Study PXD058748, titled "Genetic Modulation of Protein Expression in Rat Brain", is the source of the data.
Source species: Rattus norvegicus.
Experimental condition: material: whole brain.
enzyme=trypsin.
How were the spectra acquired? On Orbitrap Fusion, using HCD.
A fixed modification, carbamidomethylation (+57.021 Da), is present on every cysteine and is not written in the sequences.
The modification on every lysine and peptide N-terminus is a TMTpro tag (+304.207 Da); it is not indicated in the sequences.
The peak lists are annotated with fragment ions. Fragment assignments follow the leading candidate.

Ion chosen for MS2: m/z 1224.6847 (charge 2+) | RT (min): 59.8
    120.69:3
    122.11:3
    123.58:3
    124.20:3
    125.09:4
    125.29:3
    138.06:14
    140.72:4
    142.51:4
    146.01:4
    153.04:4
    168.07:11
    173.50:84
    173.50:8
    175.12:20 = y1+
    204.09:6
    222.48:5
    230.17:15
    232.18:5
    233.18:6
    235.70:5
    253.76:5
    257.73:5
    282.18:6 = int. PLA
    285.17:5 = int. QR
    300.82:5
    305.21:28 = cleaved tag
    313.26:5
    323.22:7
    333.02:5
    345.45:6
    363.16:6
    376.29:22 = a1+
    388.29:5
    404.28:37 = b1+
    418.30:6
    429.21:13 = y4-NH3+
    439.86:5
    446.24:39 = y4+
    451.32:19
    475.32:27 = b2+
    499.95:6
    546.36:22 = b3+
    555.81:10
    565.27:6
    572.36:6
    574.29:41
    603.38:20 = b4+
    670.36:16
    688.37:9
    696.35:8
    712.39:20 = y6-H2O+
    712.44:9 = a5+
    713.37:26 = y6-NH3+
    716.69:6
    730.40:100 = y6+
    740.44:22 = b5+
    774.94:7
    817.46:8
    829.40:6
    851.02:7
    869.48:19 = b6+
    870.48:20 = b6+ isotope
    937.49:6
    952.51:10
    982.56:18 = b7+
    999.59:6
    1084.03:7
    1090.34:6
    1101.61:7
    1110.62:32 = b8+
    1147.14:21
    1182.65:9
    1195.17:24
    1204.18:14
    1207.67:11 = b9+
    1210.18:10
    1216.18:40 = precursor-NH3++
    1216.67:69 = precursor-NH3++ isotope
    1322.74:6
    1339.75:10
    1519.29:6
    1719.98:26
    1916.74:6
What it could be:
  VAAGHELQPLAIVDQRPSSR (prob. 0.99)
PTMs: only the fixed ones; Formula: C100[13C]7H179N31[15N]2O32; Monoisotopic mass: 2447.3569 Da; Explained intensity: 52%; Backbone bonds with an ion: 12 of 19; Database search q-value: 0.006; Protein match: Gap junction alpha-1 protein (Gja1, P08050); Location: 347-366